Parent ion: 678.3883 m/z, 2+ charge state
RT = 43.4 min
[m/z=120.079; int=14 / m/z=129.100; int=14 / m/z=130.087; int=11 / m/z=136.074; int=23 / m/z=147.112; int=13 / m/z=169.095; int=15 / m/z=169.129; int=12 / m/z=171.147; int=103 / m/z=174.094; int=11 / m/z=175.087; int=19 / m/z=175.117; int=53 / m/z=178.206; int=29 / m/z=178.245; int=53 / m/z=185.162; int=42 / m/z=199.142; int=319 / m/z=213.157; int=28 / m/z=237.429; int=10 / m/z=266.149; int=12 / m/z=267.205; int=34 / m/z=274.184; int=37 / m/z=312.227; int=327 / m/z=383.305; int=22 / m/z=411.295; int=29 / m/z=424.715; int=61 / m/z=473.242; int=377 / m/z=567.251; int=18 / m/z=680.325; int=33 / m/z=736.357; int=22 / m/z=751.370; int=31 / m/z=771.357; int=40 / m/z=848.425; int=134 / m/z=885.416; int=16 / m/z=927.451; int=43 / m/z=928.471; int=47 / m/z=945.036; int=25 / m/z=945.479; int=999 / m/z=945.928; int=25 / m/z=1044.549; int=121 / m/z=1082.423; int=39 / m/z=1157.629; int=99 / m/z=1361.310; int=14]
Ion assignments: 175.117 (y1 +R), 567.251 (y5), 680.325 (y6 +L), 751.370 (y7 +A), 848.425 (y8 +P), 424.715 (y8²⁺), 945.479 (y9 +P), 473.242 (y9²⁺), 1044.549 (y10 +V), 1157.629 (y11 +I), 199.142 (b2 +VV), 312.227 (b3 +I), 411.295 (b4 +V), 171.147 (a2), 169.095 (int(PA)), 185.162 (int(VI-CO)), 213.157 (int(VI)), 266.149 (int(PPA)), 136.074 (Y immonium)
Best hit: VVIVPPALGYGDR
Estimated probability: 0.99
Modified residues: none | Monoisotopic mass: 1354.7609 Da | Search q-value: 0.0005 | Protein match: Uncharacterized protein (I4F81_008503, A0ACC3C730) | Residues: 156-168 | Measured neutral mass: 1354.762 Da | Order taken from the database: G9-D12

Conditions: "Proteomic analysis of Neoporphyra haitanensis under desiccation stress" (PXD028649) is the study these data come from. organism=Pyropia haitanensis. The sample: material: thalli; treatment: desiccation to 5% relative water content. The protease here was trypsin. The instrument in this experiment was Orbitrap Fusion Lumos; ions were fragmented by HCD.